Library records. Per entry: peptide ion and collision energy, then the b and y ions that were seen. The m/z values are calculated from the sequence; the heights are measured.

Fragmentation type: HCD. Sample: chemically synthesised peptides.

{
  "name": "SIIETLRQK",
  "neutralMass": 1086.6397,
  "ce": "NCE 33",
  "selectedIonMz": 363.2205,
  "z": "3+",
  "ions": [[147.11,13,"y1"],[201.12,12,"b2"],[216.14,5,"y3²⁺"],[272.68,2,"y4²⁺"],[275.17,3,"y2"],[323.21,8,"y5²⁺"],[387.73,10,"y6²⁺"],[431.27,12,"y3"],[444.27,9,"y7²⁺"],[544.36,21,"y4"],[645.40,100,"y5"],[774.45,85,"y6"],[887.53,3,"y7"]]
}

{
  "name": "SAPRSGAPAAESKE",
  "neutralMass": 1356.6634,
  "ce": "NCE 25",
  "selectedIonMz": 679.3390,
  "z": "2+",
  "ions": [[148.06,2,"y1"],[159.08,7,"b2"],[276.16,46,"y2"],[363.19,94,"y3"],[398.21,6,"b9²⁺"],[412.23,9,"b4"],[433.73,11,"b10²⁺"],[492.23,16,"y4"],[498.25,21,"b11²⁺"],[499.26,3,"b5"],[541.76,18,"b12²⁺"],[556.28,5,"b6"],[563.27,14,"y5"],[600.30,73,"y12²⁺"],[605.81,94,"b13²⁺"],[627.32,66,"b7"],[634.30,2,"y6"],[635.82,4,"y13²⁺"],[724.37,3,"b8"],[731.36,30,"y7"],[795.41,23,"b9"],[859.42,3,"y9"],[866.45,37,"b10"],[946.45,4,"y10"],[995.49,100,"b11"],[1082.52,66,"b12"],[1199.60,4,"y12"]]
}

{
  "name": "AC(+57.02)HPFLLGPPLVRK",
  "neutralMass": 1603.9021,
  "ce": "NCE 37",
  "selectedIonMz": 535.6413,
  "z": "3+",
  "ions": [[147.11,10,"y1"],[232.08,1,"b2"],[303.21,3,"y2"],[306.71,14,"y5²⁺"],[307.13,1,"b5²⁺"],[355.24,20,"y6²⁺"],[369.13,26,"b3"],[383.75,4,"y7²⁺"],[402.28,6,"y3"],[466.19,2,"b4"],[515.37,12,"y4"],[612.42,100,"y5"],[613.26,23,"b5"],[618.89,1,"y11²⁺"],[709.47,20,"y6"],[726.34,24,"b6"],[766.49,35,"y7"],[839.42,2,"b7"],[879.58,9,"y8"],[896.44,13,"b8"],[992.66,3,"y9"],[1139.73,1,"y10"],[1236.78,2,"y11"]]
}

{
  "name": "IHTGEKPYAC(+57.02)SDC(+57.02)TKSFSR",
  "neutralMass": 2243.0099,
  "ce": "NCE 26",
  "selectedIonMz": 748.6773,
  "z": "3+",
  "ions": [[175.12,3,"y1"],[251.15,45,"b2"],[352.20,12,"b3"],[443.22,9,"y7²⁺"],[538.26,4,"b5"],[624.26,9,"y10²⁺"],[659.78,4,"y11²⁺"],[666.36,4,"b6"],[680.30,4,"b12²⁺"],[789.84,29,"y13²⁺"],[853.88,7,"y14²⁺"],[885.42,6,"y7"],[918.41,5,"y15²⁺"],[946.92,33,"y16²⁺"],[997.44,100,"y17²⁺"],[1035.46,4,"b18²⁺"],[1087.48,5,"y9"],[1247.51,6,"y10"],[1359.60,3,"b12"],[1578.67,7,"y13"]]
}

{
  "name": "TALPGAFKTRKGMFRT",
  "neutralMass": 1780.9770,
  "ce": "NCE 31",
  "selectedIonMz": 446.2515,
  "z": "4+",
  "ions": [[120.07,4,"y1"],[173.09,11,"b2"],[276.17,1,"y2"],[286.18,1,"b3"],[375.55,1,"y9³⁺"],[424.57,1,"y10³⁺"],[440.25,1,"b5"],[448.25,2,"y7²⁺"],[448.25,2,"y11³⁺"],[467.26,6,"y12³⁺"],[498.77,3,"y8²⁺"],[499.61,100,"y13³⁺"],[537.30,12,"y14³⁺"],[560.98,1,"y15³⁺"],[562.82,5,"y9²⁺"],[611.30,1,"y5"],[636.36,6,"y10²⁺"],[671.87,6,"y11²⁺"],[700.39,26,"y12²⁺"],[748.91,25,"y13²⁺"]]
}

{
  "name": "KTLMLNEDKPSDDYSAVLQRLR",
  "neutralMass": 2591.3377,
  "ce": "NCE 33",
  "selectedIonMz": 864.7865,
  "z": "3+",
  "ions": [[175.12,76,"y1"],[288.20,25,"y2"],[343.23,16,"b3"],[474.27,12,"b4"],[553.33,36,"y9²⁺"],[610.84,31,"y10²⁺"],[701.40,11,"b6"],[760.40,77,"y13²⁺"],[824.44,100,"y14²⁺"],[881.96,25,"y15²⁺"],[946.48,24,"y16²⁺"],[1003.50,55,"y17²⁺"],[1060.04,47,"y18²⁺"],[1105.65,14,"y9"],[1125.56,35,"y19²⁺"],[1182.10,18,"y20²⁺"],[1232.63,24,"y21²⁺"]]
}

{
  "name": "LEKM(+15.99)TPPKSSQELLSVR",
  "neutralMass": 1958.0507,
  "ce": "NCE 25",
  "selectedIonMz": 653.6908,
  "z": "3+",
  "ions": [[175.12,6,"y1"],[243.13,18,"b2"],[274.19,3,"y2"],[361.22,10,"y3"],[371.23,12,"b3"],[407.21,1,"b7²⁺"],[422.75,1,"y7²⁺"],[471.26,13,"b8²⁺"],[474.30,17,"y4"],[514.78,4,"b9²⁺"],[518.26,11,"b4"],[558.29,5,"b10²⁺"],[573.83,2,"y10²⁺"],[587.39,19,"y5"],[619.31,21,"b5"],[622.32,5,"b11²⁺"],[622.35,8,"y11²⁺"],[670.88,100,"y12²⁺"],[686.84,10,"b12²⁺"],[716.36,2,"b6"],[716.43,17,"y6"],[721.40,43,"y13²⁺"],[743.38,11,"b13²⁺"],[794.92,60,"y14²⁺"],[799.93,6,"b14²⁺"],[843.44,2,"b15²⁺"],[844.49,7,"y7"],[858.97,29,"y15²⁺"],[892.98,1,"b16²⁺"],[923.49,5,"y16²⁺"],[931.52,10,"y8"],[941.51,2,"b8"],[1018.55,17,"y9"],[1146.65,2,"y10"],[1243.70,4,"y11"],[1340.75,2,"y12"]]
}

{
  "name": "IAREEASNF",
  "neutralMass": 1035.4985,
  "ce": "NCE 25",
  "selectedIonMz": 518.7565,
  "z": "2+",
  "ions": [[166.09,51,"y1"],[185.13,5,"b2"],[280.13,26,"y2"],[300.16,1,"b5²⁺"],[335.68,6,"b6²⁺"],[341.23,4,"b3"],[367.16,7,"y3"],[379.20,5,"b7²⁺"],[436.22,20,"b8²⁺"],[438.20,2,"y4"],[470.27,2,"b4"],[599.31,19,"b5"],[670.35,43,"b6"],[757.38,67,"b7"],[852.38,7,"y7"],[871.43,100,"b8"],[923.42,7,"y8"]]
}

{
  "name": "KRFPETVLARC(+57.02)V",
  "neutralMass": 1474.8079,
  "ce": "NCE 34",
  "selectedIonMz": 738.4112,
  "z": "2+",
  "ions": [[118.09,18,"y1"],[278.12,38,"y2"],[285.20,52,"b2"],[432.27,27,"b3"],[486.29,9,"b8²⁺"],[505.26,20,"y4"],[522.78,14,"y9²⁺"],[596.31,10,"y10²⁺"],[599.86,69,"b10²⁺"],[618.34,11,"y5"],[658.37,31,"b5"],[674.36,48,"y11²⁺"],[717.41,27,"y6"],[818.46,38,"y7"],[858.48,14,"b7"],[947.50,12,"y8"],[971.57,14,"b8"],[1042.60,12,"b9"],[1044.55,100,"y9"],[1191.62,65,"y10"]]
}

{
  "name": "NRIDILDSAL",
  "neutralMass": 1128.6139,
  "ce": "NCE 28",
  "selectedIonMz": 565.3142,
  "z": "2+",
  "ions": [[132.10,45,"y1"],[203.14,35,"y2"],[271.15,6,"b2"],[290.17,9,"y3"],[306.68,3,"b5²⁺"],[363.22,17,"b6²⁺"],[384.24,5,"b3"],[405.20,3,"y4"],[420.73,20,"b7²⁺"],[464.25,27,"b8²⁺"],[499.26,24,"b4"],[499.77,3,"b9²⁺"],[518.28,3,"y5"],[612.35,100,"b5"],[725.43,66,"b6"],[840.46,79,"b7"],[927.49,71,"b8"],[998.53,75,"b9"]]
}

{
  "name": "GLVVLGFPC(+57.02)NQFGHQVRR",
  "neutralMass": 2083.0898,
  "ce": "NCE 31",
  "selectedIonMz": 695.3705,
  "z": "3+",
  "ions": [[171.11,12,"b2"],[175.12,9,"y1"],[270.18,37,"b3"],[369.25,15,"b4"],[482.33,2,"b5"],[571.30,1,"y9²⁺"],[651.32,1,"y10²⁺"],[699.84,26,"y11²⁺"],[773.38,11,"y12²⁺"],[801.89,100,"y13²⁺"],[858.43,63,"y14²⁺"],[907.97,38,"y15²⁺"],[957.50,7,"y16²⁺"]]
}